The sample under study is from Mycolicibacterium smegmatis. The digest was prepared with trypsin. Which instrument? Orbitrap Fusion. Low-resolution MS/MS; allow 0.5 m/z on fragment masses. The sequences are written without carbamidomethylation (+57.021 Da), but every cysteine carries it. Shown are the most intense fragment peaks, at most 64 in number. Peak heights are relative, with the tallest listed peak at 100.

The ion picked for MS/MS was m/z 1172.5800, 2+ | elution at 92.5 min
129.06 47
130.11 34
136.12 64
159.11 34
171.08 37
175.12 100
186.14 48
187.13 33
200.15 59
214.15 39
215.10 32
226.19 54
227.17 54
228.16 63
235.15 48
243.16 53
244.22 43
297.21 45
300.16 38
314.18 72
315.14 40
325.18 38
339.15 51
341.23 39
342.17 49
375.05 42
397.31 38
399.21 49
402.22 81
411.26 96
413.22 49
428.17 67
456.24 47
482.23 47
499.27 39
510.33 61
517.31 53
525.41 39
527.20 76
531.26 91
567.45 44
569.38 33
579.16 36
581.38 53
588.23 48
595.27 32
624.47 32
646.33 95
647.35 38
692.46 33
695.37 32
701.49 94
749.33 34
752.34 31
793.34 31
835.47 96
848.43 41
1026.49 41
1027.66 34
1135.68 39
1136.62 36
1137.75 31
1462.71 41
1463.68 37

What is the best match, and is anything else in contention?
NAQNVANGLPDDYATVLADVQR
Certainty: firm

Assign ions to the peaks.
175.12: y1, 402.22: y3, 517.31: y4, 588.23: y5, 701.49: y6, 1135.68: y10, 1462.71: y13, 186.14: b2, 314.18: b3, 428.17: b4, 527.20: b5, 752.34: b8-NH3, 136.12: Y immonium, 1136.62: y10 iso1, 1463.68: y13 iso1